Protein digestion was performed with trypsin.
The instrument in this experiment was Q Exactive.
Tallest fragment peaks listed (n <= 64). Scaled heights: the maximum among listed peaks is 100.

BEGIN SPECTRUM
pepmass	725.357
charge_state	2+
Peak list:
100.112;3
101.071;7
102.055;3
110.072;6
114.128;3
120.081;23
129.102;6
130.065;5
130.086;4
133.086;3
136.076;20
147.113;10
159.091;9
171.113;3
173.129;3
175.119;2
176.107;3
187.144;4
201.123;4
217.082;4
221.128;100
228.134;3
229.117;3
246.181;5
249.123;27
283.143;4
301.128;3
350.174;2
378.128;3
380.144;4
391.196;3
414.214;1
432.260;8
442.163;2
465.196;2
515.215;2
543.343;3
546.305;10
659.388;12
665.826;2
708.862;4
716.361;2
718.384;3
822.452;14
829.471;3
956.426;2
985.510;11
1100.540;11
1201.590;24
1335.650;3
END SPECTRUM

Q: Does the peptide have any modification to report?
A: No modifications to list.

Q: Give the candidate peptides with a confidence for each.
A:
- TFTDYYINWVK - almost certain

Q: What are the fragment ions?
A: 147.113 -> y1; 246.181 -> y2; 432.260 -> y3; 546.305 -> y4; 659.388 -> y5; 822.452 -> y6; 985.510 -> y7; 1100.540 -> y8; 1201.590 -> y9; 249.123 -> b2; 350.174 -> b3; 465.196 -> b4; 129.102 -> y1-H2O; 130.086 -> y1-NH3; 665.826 -> y10-H2O^2+; 221.128 -> a2; 217.082 -> int(TD); 228.134 -> int(IN); 301.128 -> int(NW); 380.144 -> int(TDY); 391.196 -> int(YIN); 414.214 -> int(INW); 442.163 -> int(DYY); 120.081 -> imm. F; 136.076 -> imm. Y; 159.091 -> imm. W